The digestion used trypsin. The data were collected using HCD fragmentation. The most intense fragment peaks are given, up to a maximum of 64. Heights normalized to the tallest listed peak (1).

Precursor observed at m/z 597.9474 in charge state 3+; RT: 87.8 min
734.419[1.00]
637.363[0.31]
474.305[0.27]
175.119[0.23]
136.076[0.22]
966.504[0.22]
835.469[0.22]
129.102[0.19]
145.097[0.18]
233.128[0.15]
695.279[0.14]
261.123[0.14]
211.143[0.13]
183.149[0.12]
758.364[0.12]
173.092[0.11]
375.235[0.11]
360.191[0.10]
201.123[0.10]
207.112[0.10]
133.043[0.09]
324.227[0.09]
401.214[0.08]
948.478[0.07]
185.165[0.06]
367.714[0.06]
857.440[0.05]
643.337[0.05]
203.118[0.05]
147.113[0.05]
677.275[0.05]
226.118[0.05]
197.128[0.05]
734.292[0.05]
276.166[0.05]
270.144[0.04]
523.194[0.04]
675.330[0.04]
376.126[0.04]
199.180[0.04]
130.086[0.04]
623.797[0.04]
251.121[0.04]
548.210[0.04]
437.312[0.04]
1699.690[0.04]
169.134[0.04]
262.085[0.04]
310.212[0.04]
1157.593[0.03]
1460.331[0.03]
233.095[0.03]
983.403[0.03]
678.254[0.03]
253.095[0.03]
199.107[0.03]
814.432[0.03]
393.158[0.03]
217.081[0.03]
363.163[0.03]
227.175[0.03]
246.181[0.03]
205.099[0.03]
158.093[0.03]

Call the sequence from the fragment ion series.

The precursor at m/z 597.9474, charge 3+, has a neutral mass of 1790.820 Da.

Stepping through the y ions from the C-terminus, beginning from water plus a proton (19.018):
y1 175.119: +156.101 = R
y2 276.166: +101.047 = T
y3 375.235: +99.069 = V
y4 474.305: +99.070 = V
y5 637.363: +163.058 = Y
y6 734.419: +97.056 = P
y7 835.469: +101.050 = T
y8 966.504: +131.035 = M
Last y ion to whole peptide (MH+): 825.32 = an unresolved gap

Beginning at a proton (1.007), read the b ions from the N-terminus:
b2 173.092: +172.085 = a gap consistent with A + T
b 548.210: +375.118 = an unresolved gap
b 695.279: +147.069 = F

From b 695.279, y 966.504 and the neutral mass: 131.05 = M

From these steps alone: (172.085 Da)(375.118 Da)FMMTPYVVTR.

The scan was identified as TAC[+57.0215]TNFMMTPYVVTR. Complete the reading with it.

172.085 Da is TA, whose residues add up to 172.085.
375.118 Da is C[+57.0215]TN, whose residues add up to 375.121.
The peptide's calculated mass is 1790.815 Da.

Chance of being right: 0.99
Assignments:
175.119,y1
276.166,y2
375.235,y3
474.305,y4
637.363,y5
734.419,y6
367.714,y6 2+
835.469,y7
966.504,y8
173.092,b2
548.210,b5
695.279,b6
158.093,y1-NH3
677.275,b6-H2O
678.254,b6-NH3
145.097,a2
199.107,int. TP
201.123,int. VT
205.099,int. MT-CO
233.095,int. MT
233.128,int. PY-CO
261.123,int. PY
262.085,int. C[+57.0215]T
360.191,int. PYV
363.163,int. TNF
376.126,int. C[+57.0215]TN
393.158,int. NFM
523.194,int. C[+57.0215]TNF
133.043,imm. C(cam)
136.076,imm. Y